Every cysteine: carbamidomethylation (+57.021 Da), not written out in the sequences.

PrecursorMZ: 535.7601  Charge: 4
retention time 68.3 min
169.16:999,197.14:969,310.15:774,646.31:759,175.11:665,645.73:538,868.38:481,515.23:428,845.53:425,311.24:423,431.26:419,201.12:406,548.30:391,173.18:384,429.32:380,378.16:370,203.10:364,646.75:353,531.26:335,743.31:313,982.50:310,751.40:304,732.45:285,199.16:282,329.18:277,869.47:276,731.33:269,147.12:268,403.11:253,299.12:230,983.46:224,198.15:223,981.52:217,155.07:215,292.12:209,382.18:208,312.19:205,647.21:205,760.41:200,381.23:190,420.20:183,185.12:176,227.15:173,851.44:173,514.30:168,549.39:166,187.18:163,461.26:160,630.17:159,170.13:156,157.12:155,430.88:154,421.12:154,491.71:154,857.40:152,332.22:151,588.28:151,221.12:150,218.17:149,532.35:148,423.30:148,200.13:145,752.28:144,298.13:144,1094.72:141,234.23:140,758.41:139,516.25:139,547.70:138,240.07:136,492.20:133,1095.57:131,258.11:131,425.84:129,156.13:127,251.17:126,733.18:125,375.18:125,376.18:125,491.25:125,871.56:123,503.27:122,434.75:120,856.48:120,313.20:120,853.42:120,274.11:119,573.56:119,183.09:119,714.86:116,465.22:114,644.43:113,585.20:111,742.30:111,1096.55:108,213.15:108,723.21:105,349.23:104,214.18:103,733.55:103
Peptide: AMAEQYGVPVILHTDHCAK, 99%
Mods: only the fixed ones
Elemental formula: C93H146N26O28S2
Source protein: fructose-bisphosphate aldolase (AB1Y20_009884, A0AB34K6M5)
Protein positions: 151-169
Observed mass: 2139.011 Da
Residues the ladder does not order: A1-M2, Y6-G7, P9-V10, T14-D15
Assigned peaks:
mz,ion
147.12,y1
218.17,y2
378.16,y3
515.23,y4
731.33,y6
868.38,y7
981.52,y8
547.70,y9^2+
646.31,y11^2+
431.26,y11^3+
203.10,b2
274.11,b3
403.11,b4
531.26,b5
751.40,b7
185.12,b2-H2O
175.11,a2
375.18,a4
503.27,a5
516.25,y4 isotope
532.35,b5 isotope
752.28,b7 isotope

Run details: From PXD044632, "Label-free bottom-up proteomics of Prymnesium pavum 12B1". The sample is from Prymnesium parvum. Conditions of this sample: strain: 12B1; material: lyophilized cell pellet; extract: tryptic peptides (urea/SDS lysate). Digestion protease: trypsin. Setup: Orbitrap Fusion, HCD. Expect fragment mass errors of up to 0.5 m/z.